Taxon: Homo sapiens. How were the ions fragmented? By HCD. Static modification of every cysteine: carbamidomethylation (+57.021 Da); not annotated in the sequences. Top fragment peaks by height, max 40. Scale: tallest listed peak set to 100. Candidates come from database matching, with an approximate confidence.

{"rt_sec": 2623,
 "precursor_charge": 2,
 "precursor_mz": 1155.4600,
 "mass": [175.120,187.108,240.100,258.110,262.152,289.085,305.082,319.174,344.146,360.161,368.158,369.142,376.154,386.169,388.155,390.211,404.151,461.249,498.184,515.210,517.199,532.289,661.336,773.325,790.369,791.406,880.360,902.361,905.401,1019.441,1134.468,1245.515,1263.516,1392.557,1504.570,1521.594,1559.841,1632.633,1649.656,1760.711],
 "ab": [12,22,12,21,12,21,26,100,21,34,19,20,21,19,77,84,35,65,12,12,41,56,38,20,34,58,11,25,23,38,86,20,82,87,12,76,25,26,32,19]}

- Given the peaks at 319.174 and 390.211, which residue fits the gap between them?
  The residue mass of alanine (A) is 71.037, which matches the gap of 71.037.

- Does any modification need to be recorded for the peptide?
  Yes, the peptide carries acetylation on the N-terminus and oxidation on M1.

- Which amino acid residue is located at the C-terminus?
  Arginine, i.e. R.

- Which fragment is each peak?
  175.120 -> y1+ +R, 262.152 -> y2+ +S, 319.174 -> y3+ +G, 390.211 -> y4+ +A, 461.249 -> y5+ +A, 532.289 -> y6+ +A, 661.336 -> y7+ +E, 790.369 -> y8+ +E, 905.401 -> y9+ +D, 1019.441 -> y10+ +N, 1134.468 -> y11+ +D, 1263.516 -> y12+ +E, 1392.557 -> y13+ +E, 1521.594 -> y14+ +E, 1649.656 -> y15+ +Q, 305.082 -> b2+ +(ac)-M(ox)D, 404.151 -> b3+ +V, 1245.515 -> y12-H2O+, 1504.570 -> y14-NH3+, 1632.633 -> y15-NH3+, 1760.711 -> y16-NH3+, 880.360 -> y16-H2O++, 376.154 -> a3+, 240.100 -> internal-EQ-H2O, 258.110 -> internal-EQ, 344.146 -> internal-DVE, 368.158 -> internal-EQQ-H2O, 386.169 -> internal-EQQ, 515.210 -> internal-EQQE

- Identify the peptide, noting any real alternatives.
  (ac)-M(ox)DVEQQEEEDNDEEAAAGSR, very high

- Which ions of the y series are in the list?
  y1, y2, y3, y4, y5, y6, y7, y8, y9, y10, y11, y12, y13, y14 and y15.